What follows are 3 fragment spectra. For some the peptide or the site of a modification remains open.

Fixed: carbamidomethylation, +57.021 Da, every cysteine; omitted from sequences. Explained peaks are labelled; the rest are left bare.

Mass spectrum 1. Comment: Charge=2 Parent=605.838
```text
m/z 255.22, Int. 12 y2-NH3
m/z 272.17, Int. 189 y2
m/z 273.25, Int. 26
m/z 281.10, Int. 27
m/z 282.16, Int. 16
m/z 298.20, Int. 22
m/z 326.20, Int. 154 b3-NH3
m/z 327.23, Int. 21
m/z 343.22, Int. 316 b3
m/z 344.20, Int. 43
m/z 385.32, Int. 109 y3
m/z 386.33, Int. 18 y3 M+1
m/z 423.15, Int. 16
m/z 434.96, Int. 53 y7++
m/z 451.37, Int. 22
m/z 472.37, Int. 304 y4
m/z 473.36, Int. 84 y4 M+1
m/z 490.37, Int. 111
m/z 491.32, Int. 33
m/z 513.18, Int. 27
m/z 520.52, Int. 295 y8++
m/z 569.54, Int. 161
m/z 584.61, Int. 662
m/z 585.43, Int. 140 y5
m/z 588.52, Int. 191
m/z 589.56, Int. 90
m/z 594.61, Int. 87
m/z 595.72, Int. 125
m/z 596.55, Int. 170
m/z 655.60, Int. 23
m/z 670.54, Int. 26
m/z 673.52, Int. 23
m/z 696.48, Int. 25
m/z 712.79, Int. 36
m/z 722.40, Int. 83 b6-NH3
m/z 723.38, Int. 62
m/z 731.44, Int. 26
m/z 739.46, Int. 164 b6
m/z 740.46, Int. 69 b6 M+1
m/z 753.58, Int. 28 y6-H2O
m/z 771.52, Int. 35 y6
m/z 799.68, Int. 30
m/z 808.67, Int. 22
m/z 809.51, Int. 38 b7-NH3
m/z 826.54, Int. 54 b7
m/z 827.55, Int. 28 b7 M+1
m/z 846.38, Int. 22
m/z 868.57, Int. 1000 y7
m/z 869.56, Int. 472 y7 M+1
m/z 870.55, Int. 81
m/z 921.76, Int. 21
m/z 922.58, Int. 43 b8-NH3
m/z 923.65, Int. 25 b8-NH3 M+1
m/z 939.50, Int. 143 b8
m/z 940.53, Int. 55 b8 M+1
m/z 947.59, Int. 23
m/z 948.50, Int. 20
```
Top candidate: GNK(+43.01)PWISLPR
Confidence in the match: fair
Could also be: (+43.01)-GNKPWISLPR (speculative)
The fragments leave the site open.

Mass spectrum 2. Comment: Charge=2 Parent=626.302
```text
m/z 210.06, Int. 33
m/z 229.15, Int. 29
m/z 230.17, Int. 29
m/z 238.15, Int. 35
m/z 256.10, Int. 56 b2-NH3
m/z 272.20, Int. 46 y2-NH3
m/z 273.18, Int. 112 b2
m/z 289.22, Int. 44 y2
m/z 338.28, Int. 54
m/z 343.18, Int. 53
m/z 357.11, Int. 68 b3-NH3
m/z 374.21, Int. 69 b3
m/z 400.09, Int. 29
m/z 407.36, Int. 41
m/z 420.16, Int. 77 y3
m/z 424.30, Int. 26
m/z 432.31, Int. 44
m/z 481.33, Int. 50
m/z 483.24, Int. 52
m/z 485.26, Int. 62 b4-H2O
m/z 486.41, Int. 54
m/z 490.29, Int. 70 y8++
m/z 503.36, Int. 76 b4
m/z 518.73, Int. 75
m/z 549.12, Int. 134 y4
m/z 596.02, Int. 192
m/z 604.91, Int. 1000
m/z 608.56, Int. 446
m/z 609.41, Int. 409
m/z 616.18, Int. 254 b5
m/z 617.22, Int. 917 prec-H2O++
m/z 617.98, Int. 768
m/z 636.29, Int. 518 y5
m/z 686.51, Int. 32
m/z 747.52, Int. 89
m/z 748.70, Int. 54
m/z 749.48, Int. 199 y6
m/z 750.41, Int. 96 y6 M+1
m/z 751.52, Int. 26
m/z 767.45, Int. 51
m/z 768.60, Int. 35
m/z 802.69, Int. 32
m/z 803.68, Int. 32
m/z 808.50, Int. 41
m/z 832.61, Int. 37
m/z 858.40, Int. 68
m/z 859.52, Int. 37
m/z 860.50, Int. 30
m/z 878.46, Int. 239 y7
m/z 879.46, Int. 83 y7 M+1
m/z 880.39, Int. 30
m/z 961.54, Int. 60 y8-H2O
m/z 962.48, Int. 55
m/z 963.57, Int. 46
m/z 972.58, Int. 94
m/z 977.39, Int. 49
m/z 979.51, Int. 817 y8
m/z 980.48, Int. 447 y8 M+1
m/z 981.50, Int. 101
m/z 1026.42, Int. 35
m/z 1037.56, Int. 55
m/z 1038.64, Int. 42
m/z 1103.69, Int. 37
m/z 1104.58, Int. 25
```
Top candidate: (+43.01)-TKTEISEMNR
Confidence in the match: fair
Could also be: TK(+43.01)TEISEMNR (speculative)
The fragments leave the site open.

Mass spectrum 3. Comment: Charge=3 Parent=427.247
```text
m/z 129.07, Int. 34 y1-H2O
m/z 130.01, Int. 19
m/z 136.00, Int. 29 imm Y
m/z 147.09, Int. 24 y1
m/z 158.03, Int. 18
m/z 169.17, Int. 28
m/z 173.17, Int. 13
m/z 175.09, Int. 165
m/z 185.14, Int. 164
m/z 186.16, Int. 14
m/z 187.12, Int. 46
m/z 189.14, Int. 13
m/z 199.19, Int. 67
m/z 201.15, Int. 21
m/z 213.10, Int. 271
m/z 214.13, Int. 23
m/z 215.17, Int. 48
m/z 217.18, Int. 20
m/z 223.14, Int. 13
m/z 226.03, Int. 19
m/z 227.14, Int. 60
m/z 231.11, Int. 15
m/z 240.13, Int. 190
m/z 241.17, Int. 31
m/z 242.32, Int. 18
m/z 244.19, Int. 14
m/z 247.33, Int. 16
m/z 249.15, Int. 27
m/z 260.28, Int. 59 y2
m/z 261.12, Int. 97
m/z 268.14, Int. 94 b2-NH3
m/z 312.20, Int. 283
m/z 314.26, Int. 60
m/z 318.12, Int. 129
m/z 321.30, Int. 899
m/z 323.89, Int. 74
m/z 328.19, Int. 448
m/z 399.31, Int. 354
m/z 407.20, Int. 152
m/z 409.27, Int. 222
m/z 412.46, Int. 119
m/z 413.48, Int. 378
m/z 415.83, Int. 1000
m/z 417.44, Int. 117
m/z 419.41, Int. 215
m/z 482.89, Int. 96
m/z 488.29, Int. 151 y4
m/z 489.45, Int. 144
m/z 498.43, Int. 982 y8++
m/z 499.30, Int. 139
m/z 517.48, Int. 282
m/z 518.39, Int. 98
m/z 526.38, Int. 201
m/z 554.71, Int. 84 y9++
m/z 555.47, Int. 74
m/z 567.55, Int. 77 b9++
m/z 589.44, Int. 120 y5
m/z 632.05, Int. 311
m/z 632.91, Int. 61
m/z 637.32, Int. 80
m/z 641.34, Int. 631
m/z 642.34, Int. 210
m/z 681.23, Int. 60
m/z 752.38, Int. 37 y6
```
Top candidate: K(+43.01)IDKYTEVLK
Confidence in the match: speculative
Could also be: (+43.01)-KIDKYTEVLK (speculative)
The fragments leave the site open.

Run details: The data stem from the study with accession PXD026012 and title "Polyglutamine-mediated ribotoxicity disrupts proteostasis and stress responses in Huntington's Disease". Species in the dataset: Homo sapiens and Mus musculus. Protein digestion was performed with trypsin. Fragment tolerance: 0.5 m/z.